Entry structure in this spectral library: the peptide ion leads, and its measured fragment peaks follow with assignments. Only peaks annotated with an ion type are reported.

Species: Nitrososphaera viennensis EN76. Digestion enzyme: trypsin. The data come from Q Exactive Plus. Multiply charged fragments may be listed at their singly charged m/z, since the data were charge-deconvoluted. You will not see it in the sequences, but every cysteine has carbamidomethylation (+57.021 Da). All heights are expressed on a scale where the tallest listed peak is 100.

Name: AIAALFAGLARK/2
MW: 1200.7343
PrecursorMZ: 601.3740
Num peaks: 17
84.081 16 immonium K-NH3
86.097 100 immonium L/I
120.081 6 immonium F
129.102 14 y1-H2O
147.113 12 y1
157.134 85 a2
185.128 64 b2
256.166 78 b3
299.207 14 a4
327.203 59 b4
403.233 5 internal AALF
544.355 32 y5
615.391 43 y6
762.463 85 y7
875.543 39 y8
946.579 15 y9
1017.624 37 y10
Reliability: 99%

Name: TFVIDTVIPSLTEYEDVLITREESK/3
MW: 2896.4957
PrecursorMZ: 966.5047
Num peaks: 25
201.124 5 internal TV
217.080 2 internal DT
221.128 65 a2
234.144 8 y2
249.123 100 b2
298.139 26 internal DTV-H2O
298.174 5 internal IPS
316.151 11 internal DTV
328.188 2 internal VID
330.168 5 internal IDT
348.192 51 b3
429.238 25 internal VIDT
576.302 4 b5
659.348 4 b6-H2O
677.352 3 b6
691.335 3 internal PSLTEY
749.380 13 y6
862.466 5 y7
975.552 3 y8
1074.619 8 y9
1318.683 3 y11
1481.746 11 y12
1711.843 20 y14
2009.014 100 y17
2122.089 19 y18
Reliability: 99%